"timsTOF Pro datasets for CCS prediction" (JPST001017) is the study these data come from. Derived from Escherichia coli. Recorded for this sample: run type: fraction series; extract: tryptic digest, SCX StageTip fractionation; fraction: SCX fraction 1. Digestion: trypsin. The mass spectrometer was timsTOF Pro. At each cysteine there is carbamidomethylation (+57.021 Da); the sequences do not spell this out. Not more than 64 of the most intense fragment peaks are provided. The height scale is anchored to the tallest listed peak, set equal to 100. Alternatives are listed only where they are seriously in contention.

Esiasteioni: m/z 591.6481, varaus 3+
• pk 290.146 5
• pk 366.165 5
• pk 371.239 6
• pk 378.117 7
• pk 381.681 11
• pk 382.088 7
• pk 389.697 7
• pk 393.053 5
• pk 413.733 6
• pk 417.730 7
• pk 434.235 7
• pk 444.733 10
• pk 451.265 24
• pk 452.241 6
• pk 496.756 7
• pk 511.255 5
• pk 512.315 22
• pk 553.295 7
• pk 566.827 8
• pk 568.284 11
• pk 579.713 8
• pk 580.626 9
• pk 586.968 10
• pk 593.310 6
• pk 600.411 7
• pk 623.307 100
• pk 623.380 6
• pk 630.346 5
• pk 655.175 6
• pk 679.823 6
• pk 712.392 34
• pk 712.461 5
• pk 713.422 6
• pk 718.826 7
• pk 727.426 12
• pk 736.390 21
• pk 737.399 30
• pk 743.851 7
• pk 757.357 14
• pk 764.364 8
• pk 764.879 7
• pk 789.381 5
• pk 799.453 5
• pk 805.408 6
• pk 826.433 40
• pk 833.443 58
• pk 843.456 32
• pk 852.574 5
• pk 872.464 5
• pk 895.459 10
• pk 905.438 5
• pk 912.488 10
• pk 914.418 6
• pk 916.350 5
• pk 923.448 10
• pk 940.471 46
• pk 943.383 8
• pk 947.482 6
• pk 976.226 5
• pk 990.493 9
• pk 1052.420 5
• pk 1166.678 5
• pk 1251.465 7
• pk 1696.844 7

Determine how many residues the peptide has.
Peptide length = 15 residues.

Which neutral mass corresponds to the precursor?
1771.922 Da, obtained as 3 × (m/z − 1.00728).

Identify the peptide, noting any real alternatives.
LRELAENNPLGDYLR, confident, 99%

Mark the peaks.
| m/z | ion |
|---|---|
| 451.265 | y3 +YLR |
| 623.307 | y5 +GD |
| 736.390 | y6 +L |
| 833.443 | y7 +P |
| 947.482 | y8 +N |
| 512.315 | b4 |
| 712.392 | b6 +AE |
| 826.433 | b7 +N |
| 940.471 | b8 +N |
| 434.235 | y3-17 |
| 743.851 | y13-17(2+) |
| 923.448 | b8-17 |
| 371.239 | a3 |

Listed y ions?
y3, y5, y6, y7 and y8.

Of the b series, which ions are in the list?
b4, b6, b7 and b8.